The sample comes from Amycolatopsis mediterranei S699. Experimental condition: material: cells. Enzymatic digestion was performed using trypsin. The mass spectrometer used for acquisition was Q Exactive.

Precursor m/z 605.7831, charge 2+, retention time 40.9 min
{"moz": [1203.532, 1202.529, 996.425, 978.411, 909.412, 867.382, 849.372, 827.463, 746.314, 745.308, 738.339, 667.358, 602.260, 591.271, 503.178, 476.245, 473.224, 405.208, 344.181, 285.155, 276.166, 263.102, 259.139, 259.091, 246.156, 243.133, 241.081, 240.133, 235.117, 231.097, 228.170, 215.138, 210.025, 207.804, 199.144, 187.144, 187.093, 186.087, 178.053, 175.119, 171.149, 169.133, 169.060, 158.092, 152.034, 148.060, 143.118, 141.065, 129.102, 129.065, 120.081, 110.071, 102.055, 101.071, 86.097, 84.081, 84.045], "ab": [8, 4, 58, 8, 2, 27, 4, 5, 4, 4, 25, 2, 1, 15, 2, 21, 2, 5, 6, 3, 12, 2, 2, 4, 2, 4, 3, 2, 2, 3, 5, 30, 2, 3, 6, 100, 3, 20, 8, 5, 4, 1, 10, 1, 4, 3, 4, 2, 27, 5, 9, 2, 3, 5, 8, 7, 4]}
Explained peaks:
- a(2), 187.14
- y(8), 996.43
- b(2), 215.14
- y(7), 867.38
- y(6), 738.34
- y(4), 476.25
- y(5), 591.27
- y(2), 276.17
- imm. F, 120.08
- y(8)-H2O, 978.41
- imm. L/I, 86.10
- b(3), 344.18
- y(1), 175.12
- y(3), 405.21
- internal EE, 259.09
- imm. E-H2O, 84.05
- y(7)-H2O, 849.37
- internal LE, 243.13
- imm. E, 102.06
- internal ET, 231.10
- internal EE-H2O, 241.08
- internal FD, 263.10
- b(4), 473.22
- y(2)-NH3, 259.14
- y(1)-NH3, 158.09
Peptide: TLEEFDAETR
Confidence: almost certain
Lower-ranked matches: none
Mods: none
Error: +0.2 ppm
Bonds covered: 8 of 9
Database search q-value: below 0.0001
Source protein: Trigger factor (tig, A0A9R0UC52)
Residues: 335-344